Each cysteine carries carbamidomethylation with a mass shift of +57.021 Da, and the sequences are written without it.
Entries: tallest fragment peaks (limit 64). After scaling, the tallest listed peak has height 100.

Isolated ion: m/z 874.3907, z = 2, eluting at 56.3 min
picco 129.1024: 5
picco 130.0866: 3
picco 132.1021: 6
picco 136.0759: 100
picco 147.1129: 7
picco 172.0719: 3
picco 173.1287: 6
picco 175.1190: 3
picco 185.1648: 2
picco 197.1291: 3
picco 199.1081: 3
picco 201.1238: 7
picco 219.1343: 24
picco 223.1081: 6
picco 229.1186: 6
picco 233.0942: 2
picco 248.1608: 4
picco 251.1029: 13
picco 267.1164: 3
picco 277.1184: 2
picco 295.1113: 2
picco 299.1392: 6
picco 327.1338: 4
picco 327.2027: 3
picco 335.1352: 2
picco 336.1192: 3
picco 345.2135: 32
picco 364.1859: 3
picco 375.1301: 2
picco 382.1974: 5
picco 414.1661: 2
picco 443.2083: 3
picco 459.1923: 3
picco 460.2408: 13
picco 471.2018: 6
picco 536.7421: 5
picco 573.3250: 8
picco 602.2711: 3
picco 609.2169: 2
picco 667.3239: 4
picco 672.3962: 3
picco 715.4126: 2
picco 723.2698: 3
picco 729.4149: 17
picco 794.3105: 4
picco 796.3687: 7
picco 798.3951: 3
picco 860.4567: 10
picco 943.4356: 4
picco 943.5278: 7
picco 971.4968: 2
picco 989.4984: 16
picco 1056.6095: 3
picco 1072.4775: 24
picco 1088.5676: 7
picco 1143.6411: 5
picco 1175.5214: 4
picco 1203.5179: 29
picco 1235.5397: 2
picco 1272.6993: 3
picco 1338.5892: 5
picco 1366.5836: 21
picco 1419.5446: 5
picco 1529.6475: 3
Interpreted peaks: 132.1021 y1 +L, 219.1343 y2 +S, 382.1974 y3 +Y, 233.0942 b2 +MT, 471.2018 b4 +TH, 667.3239 b6 +PV, 796.3687 b7 +E, 943.4356 b8 +F, 1072.4775 b9 +E, 536.7421 b9²⁺, 1203.5179 b10 +M, 1366.5836 b11 +Y, 1529.6475 b12 +Y, 201.1238 y2-H2O, 364.1859 y3-H2O, 443.2083 a4, 1175.5214 a10, 1338.5892 a11, 197.1291 int(PV), 223.1081 int(YS-CO), 229.1186 int(VE), 251.1029 int(YS), 267.1164 int(MY-CO), 277.1184 int(EF), 295.1113 int(MY), 299.1392 int(YY-CO), 327.1338 int(YY), 414.1661 int(YYS), 136.0759 Y immonium
Suggested sequence: MTTHPVEFEMYYSL
Probability correct: 99%
Molecular formula: C80H114N16O24S2
Calculated mass: 1746.7633 Da
Explained intensity: 61%
Bonds covered: 10 of 13
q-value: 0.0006
Protein match: Glutamine synthetase (glnA1, Q0K990)
Residues: 458-471
Protein's organism: Cupriavidus necator
Measured neutral mass: 1746.767 Da
Probable co-eluting peptide: GNYGYNAASGEYGDLVEMGVLDPTK (3+, m/z 874.07): 147.1129 y1, 172.0719 b2, 248.1608 y2, 335.1352 b3, 345.2135 y3, 460.2408 y4, 573.3250 y5, 672.3962 y6, 729.4149 y7, 860.4567 y8, 989.4984 y9, 1088.5676 y10, 1419.5446 b14

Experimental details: Taxonomy: Cupriavidus necator H16. Conditions of this sample: strain: H16 (DSM 428); genome: GCA_000009285.2; material: whole cells; setting: chemostat steady state; medium: minimal medium, ammonium limitation (fructose carbon source); dilution rate: 0.25 per hour. The proteins had been digested by trypsin. The instrument was Q Exactive HF, and the fragmentation method was HCD.